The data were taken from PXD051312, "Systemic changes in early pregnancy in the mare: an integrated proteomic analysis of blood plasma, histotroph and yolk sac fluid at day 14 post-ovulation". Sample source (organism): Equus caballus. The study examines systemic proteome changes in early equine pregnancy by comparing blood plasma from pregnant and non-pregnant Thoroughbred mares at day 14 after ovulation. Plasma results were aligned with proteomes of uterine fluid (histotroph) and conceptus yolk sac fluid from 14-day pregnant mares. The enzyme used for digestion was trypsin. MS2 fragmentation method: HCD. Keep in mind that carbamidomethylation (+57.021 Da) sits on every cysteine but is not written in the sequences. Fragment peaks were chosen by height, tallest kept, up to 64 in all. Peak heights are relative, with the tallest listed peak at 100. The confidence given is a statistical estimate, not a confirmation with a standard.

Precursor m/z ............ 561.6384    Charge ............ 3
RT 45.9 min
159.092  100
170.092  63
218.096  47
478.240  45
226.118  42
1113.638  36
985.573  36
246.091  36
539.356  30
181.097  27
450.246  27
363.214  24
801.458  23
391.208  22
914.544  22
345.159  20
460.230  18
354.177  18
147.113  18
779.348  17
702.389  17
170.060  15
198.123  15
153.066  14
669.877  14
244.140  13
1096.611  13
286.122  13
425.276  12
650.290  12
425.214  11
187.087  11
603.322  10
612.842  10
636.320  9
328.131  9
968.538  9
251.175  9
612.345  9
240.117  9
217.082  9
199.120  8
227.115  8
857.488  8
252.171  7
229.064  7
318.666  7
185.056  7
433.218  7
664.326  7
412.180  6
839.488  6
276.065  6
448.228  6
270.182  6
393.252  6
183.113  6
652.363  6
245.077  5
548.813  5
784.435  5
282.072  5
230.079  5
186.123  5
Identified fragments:
y_1 +K	147.11
y_5	603.32
y_6 +V	702.39
y_7 +V	801.46
y_8 +L	914.54
y_9 +A	985.57
y_10 +Q	1113.64
y_12++ +PQ	669.88
b_2 +NM	246.09
b_3 +V	345.16
y_7-NH3	784.44
y_10-NH3	1096.61
y_10-NH3++	548.81
y_11-H2O++	612.35
y_11-NH3++	612.84
b_2-NH3	229.06
b_3-NH3	328.13
a_2	218.10
internal PQQ	354.18
internal PQQA	425.21
Interpretation: NMVPQQALVVRNGEK
Confidence in the match: 99%
Lower-ranked matches: none
PTMs: none; Monoisotopic mass: 1681.8934 Da; Matched intensity: 35%; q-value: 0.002; Measured neutral mass: 1681.893 Da